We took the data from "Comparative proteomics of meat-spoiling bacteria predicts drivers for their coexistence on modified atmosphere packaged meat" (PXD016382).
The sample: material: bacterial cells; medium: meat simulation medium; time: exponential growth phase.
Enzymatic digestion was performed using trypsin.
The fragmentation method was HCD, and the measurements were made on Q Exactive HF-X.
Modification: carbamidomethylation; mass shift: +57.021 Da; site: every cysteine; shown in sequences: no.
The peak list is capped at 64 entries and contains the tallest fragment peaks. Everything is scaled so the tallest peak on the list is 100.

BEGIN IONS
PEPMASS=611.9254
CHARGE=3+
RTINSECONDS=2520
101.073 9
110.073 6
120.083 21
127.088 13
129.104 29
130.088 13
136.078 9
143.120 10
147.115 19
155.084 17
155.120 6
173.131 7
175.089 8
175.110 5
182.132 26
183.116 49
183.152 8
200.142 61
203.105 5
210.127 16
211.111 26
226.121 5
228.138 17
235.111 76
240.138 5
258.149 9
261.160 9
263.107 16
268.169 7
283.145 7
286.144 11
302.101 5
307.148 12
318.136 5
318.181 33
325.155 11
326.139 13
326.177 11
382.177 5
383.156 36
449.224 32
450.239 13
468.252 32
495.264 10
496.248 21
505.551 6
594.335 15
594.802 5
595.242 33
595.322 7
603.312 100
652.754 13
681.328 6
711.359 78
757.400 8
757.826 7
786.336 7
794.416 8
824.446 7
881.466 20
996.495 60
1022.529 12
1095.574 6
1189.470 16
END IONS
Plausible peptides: {"DFGPLDPNCDCHVCK": "strong"}
Mods: only the fixed ones; Formula: C75H112N22O26S3; Mass error: +14.4 ppm; Intensity explained: 25%; Backbone bonds with an ion: 6 of 14; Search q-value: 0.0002; Stretches of unproven order: D1-F2, P4-L5, P7-V13
Peak identities: 147.115 (y1), 307.148 (y2), 1189.470 (y9), 595.242 (y9^2), 652.754 (y10^2), 757.826 (y12^2), 505.551 (y12^3), 786.336 (y13^2), 263.107 (b2), 129.104 (y1-H2O), 130.088 (y1-NH3), 235.111 (a2), 268.169 (int. GPL), 326.177 (int. PLD), 110.073 (immonium H), 120.083 (immonium F)
Probably mixed in: TTDLLNQYEK/2 at m/z 612.82, with 203.105 (b2), 318.136 (b3), 681.328 (y5), 794.416 (y6), 1022.529 (y8)